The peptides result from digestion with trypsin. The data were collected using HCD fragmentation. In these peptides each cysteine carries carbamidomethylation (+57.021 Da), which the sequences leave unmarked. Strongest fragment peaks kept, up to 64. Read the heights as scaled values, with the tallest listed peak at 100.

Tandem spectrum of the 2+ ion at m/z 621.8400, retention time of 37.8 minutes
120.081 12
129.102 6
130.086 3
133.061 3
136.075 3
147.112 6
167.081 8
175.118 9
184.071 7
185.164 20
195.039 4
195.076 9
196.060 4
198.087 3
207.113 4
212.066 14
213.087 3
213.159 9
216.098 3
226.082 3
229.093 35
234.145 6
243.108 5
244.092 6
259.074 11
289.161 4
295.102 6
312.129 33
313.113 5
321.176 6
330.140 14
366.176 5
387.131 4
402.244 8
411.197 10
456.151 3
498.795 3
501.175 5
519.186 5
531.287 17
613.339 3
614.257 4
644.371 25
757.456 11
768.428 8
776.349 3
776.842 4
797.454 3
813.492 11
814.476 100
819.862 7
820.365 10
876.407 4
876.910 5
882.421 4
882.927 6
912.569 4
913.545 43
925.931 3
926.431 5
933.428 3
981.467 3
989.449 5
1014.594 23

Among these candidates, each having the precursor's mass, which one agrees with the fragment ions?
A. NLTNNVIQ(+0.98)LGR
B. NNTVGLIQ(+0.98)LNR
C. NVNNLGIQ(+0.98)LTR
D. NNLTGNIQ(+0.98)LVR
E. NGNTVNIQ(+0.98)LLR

Answer: B (NNTVGLIQ(+0.98)LNR).

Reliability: high
Fragment assignments: 175.118 y1 | 289.161 y2 | 402.244 y3 | 531.287 y4 | 644.371 y5 | 757.456 y6 | 814.476 y7 | 913.545 y8 | 1014.594 y9 | 229.093 b2 | 330.140 b3 | 797.454 y7-NH3 | 498.795 y9-H2O^2 | 212.066 b2-NH3 | 312.129 b3-H2O | 313.113 b3-NH3 | 411.197 b4-H2O | 198.087 int NT-H2O | 216.098 int NT